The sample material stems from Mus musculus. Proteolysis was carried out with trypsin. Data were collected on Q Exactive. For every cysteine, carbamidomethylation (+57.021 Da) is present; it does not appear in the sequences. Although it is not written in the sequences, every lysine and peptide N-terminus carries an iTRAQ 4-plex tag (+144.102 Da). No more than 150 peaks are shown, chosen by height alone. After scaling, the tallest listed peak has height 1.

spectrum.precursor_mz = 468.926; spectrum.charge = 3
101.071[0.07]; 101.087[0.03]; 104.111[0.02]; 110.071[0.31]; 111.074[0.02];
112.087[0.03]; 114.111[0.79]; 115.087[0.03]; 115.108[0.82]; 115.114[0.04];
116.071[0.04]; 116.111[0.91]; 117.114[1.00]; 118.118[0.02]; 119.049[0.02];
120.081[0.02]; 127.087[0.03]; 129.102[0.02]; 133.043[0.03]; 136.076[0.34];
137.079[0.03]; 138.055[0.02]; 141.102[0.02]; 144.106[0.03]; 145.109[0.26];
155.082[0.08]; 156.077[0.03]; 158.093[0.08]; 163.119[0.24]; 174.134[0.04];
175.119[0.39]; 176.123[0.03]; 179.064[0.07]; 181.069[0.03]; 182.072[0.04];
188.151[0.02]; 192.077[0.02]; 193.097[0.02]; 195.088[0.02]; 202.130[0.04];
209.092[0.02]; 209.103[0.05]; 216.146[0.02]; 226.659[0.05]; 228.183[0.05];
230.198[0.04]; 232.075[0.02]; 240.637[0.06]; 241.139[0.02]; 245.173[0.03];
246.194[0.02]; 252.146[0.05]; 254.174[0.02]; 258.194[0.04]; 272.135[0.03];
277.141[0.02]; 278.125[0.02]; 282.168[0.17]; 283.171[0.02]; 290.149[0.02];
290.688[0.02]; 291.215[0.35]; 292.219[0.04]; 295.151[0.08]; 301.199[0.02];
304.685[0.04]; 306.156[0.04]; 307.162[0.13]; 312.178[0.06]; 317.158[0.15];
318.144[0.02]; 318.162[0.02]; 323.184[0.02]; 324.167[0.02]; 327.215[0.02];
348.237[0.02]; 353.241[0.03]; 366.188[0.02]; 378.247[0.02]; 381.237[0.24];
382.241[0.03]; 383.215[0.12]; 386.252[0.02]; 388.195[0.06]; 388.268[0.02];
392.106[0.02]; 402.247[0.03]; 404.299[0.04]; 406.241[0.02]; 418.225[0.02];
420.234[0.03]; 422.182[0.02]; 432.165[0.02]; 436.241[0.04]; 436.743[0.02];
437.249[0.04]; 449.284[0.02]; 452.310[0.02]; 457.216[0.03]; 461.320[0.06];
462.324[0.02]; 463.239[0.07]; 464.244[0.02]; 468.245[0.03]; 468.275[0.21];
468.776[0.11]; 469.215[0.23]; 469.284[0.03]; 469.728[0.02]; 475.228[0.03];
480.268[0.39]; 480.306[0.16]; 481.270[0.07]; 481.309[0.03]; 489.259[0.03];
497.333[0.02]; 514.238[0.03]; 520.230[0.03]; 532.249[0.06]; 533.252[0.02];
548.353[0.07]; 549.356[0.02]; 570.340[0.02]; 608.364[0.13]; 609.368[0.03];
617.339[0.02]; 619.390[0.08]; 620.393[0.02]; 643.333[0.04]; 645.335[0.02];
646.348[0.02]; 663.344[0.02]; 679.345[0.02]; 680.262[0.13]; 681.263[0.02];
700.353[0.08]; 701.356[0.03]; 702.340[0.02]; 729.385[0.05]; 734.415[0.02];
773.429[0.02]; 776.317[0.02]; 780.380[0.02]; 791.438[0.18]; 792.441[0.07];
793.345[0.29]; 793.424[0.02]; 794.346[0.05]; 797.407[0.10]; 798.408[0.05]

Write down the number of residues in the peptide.
Residue count: 11.

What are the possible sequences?
HVVQPGYPAHR [0.99]

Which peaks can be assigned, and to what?
m/z 175.12: y1+
m/z 312.18: y2+
m/z 383.22: y3+
m/z 480.27: y4+
m/z 240.64: y4++
m/z 643.33: y5+
m/z 700.35: y6+
m/z 797.41: y7+
m/z 463.24: y8++
m/z 282.17: b1+
m/z 381.24: b2+
m/z 480.31: b3+
m/z 608.36: b4+
m/z 304.69: b4++
m/z 158.09: y1-NH3+
m/z 295.15: y2-NH3+
m/z 366.19: y3-NH3+
m/z 780.38: y7-NH3+
m/z 254.17: a1+
m/z 353.24: a2+
m/z 452.31: a3+
m/z 127.09: internal PG-CO
m/z 155.08: internal PG
m/z 209.10: internal AH
m/z 306.16: internal PAH
m/z 318.14: internal PGY
m/z 101.07: immonium Q
m/z 110.07: immonium H
m/z 112.09: immonium R-NH3
m/z 136.08: immonium Y
m/z 145.11: cleaved tag
m/z 114.11: reporter ion
m/z 115.11: reporter ion
m/z 115.11: reporter ion
m/z 116.11: reporter ion
m/z 117.11: reporter ion
m/z 111.07: immonium H 13C
m/z 118.12: reporter ion 13C
m/z 137.08: immonium Y 13C
m/z 176.12: y1+ 13C
m/z 241.14: y4++ 13C
m/z 283.17: b1+ 13C
m/z 382.24: b2+ 13C
m/z 481.27: y4+ 13C
m/z 481.31: b3+ 13C
m/z 609.37: b4+ 13C
m/z 701.36: y6+ 13C
m/z 798.41: y7+ 13C

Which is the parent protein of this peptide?
Dephospho-CoA kinase domain-containing protein (Dcakd, Q8BHC4), residues 37 to 47.

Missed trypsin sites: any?
No site was missed.

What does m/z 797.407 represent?
m/z 797.407 is due to y7+, that is, the last 7 residues (PGYPAHR), charge 1+.

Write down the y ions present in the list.
y1, y2, y3, y4, y5, y6, y7 and y8.